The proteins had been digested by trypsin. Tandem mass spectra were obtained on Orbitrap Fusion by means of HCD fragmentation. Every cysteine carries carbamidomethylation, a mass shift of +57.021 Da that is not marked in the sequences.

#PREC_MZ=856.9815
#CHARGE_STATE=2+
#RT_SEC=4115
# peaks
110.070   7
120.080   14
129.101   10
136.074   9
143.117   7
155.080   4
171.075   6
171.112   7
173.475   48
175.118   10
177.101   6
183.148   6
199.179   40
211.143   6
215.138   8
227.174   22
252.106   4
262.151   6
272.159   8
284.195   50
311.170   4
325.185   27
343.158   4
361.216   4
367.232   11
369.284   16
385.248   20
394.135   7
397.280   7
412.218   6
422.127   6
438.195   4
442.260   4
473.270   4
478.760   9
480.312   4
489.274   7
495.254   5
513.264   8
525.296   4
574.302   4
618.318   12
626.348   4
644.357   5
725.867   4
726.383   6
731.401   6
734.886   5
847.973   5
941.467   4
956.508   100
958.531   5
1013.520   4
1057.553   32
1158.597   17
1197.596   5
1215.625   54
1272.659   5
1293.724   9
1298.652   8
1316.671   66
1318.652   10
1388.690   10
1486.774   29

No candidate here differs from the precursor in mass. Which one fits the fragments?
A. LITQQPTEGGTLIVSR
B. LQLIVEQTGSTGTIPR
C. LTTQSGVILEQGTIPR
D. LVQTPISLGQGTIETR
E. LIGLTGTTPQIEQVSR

Option E. Number of matched b and y ions: 5 for A, 2 for B, 2 for C, 2 for D and 16 for E.

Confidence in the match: 0.99
What each peak is: 175.118 y1, 262.151 y2, 361.216 y3, 489.274 y4, 618.318 y5, 731.401 y6, 956.508 y8, 478.760 y8^2, 1057.553 y9, 1158.597 y10, 1215.625 y11, 1316.671 y12, 1486.774 y14, 227.174 b2, 284.195 b3, 397.280 b4, 1298.652 y12-H2O, 734.886 y14-H2O^2, 480.312 b5-H2O, 199.179 a2, 369.284 a4, 847.973 precursor-H2O^2, 143.117 internal IG-CO, 171.112 internal IG, 215.138 internal LT, 272.159 internal GLT